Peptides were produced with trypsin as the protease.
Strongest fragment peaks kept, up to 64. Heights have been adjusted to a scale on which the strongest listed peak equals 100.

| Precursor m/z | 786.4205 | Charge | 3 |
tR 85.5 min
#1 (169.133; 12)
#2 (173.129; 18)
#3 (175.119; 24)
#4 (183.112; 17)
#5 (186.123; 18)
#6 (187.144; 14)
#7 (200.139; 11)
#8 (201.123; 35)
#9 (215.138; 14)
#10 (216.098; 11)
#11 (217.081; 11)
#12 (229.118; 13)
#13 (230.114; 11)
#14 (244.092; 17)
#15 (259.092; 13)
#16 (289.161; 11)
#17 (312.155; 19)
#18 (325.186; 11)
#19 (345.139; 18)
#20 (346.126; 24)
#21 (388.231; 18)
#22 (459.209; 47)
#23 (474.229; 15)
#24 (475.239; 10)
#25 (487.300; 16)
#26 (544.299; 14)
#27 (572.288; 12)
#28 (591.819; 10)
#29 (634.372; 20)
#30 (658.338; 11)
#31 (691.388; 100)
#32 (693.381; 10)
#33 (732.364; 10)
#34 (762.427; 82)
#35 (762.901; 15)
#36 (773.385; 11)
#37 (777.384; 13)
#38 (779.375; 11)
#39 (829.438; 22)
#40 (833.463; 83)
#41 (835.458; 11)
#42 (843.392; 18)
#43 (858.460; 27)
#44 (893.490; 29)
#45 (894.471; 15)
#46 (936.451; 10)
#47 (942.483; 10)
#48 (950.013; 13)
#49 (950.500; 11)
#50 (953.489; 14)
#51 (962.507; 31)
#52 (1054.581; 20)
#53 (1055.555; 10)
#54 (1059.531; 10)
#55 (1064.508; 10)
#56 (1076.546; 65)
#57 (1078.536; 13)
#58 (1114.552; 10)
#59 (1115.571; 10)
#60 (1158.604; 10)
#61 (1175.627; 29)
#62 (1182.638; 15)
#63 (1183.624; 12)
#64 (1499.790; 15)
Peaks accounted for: nothing assigned
Assignment: no reliable match